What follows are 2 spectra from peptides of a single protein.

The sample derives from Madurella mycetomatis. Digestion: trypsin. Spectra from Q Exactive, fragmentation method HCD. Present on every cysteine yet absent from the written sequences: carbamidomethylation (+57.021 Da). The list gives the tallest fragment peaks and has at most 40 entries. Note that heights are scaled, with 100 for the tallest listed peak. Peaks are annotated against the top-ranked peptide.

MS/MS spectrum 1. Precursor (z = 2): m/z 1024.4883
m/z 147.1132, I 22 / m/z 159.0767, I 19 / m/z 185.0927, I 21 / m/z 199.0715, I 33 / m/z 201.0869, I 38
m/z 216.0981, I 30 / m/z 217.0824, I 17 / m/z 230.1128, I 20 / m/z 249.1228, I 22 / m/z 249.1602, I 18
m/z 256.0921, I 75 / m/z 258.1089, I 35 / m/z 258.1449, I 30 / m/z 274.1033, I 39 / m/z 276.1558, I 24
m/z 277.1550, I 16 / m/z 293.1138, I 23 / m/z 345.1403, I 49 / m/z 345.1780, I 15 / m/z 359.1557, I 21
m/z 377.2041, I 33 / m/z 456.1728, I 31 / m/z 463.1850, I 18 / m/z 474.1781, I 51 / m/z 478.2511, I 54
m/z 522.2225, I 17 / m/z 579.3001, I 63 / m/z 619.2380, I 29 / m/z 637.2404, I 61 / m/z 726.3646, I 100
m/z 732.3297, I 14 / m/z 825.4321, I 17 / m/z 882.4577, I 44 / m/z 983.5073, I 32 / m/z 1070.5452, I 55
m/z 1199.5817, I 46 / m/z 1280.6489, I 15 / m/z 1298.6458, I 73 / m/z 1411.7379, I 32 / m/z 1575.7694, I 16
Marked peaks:
147.11 → y1 +K
276.16 → y2 +E
377.20 → y3 +T
478.25 → y4 +T
579.30 → y5 +T
726.36 → y6 +F
825.43 → y7 +V
882.46 → y8 +G
983.51 → y9 +T
1070.55 → y10 +S
1199.58 → y11 +E
1298.65 → y12 +V
1411.74 → y13 +I
217.08 → b2 +DT
274.10 → b3 +G
345.14 → b4 +A
474.18 → b5 +E
637.24 → b6 +Y
258.14 → y2-H2O
1280.65 → y12-H2O
199.07 → b2-H2O
256.09 → b3-H2O
456.17 → b5-H2O
619.24 → b6-H2O
159.08 → int. TG
201.09 → int. AE
230.11 → int. TGA
249.12 → int. FT
249.16 → int. YI-CO
258.11 → int. GAE
277.16 → int. YI
293.11 → int. EY
345.18 → int. STGV
359.16 → int. TGAE
Matches:
- DTGAEYIVESTGVFTTTEK - 0.99

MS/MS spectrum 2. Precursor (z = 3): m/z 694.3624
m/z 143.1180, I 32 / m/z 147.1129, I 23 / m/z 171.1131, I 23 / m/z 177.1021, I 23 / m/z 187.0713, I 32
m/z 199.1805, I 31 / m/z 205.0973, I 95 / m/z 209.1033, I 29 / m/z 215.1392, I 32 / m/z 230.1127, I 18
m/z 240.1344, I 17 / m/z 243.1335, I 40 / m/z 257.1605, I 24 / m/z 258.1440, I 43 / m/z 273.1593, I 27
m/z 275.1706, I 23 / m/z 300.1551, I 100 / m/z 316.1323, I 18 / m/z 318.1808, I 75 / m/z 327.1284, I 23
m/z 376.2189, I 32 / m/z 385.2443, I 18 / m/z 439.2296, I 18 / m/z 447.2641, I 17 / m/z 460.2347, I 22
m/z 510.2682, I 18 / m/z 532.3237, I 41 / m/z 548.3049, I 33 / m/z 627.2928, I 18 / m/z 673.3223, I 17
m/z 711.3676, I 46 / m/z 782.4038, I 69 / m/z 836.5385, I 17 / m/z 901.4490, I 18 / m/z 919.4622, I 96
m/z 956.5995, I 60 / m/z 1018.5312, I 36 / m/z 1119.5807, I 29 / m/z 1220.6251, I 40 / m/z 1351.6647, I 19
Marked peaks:
147.11 → y1 +K
275.17 → y2 +Q
376.22 → y3 +T
548.30 → y5 +TA
711.37 → y6 +Y
782.40 → y7 +A
919.46 → y8 +H
460.23 → y8++
1018.53 → y9 +V
1119.58 → y10 +T
1220.63 → y11 +T
1351.66 → y12 +M
205.10 → b2 +FG
318.18 → b3 +I
257.16 → y2-H2O
258.14 → y2-NH3
901.45 → y8-H2O
177.10 → a2
143.12 → int. GI-CO
171.11 → int. GI
187.07 → int. EG
209.10 → int. HA
215.14 → int. IE-CO
230.11 → int. TQ
243.13 → int. IE
300.16 → int. IEG
439.23 → int. TTVH
Matches:
- FGIIEGLMTTVHAYTATQK - 0.99

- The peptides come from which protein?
  Glyceraldehyde-3-phosphate dehydrogenase (MMYC01_202119, G0Z838).

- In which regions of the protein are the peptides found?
  DTGAEYIVESTGVFTTTEK (88-106), FGIIEGLMTTVHAYTATQK (167-185).

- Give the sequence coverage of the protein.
  The sequence coverage is 38 of 337 residues, equal to 11%.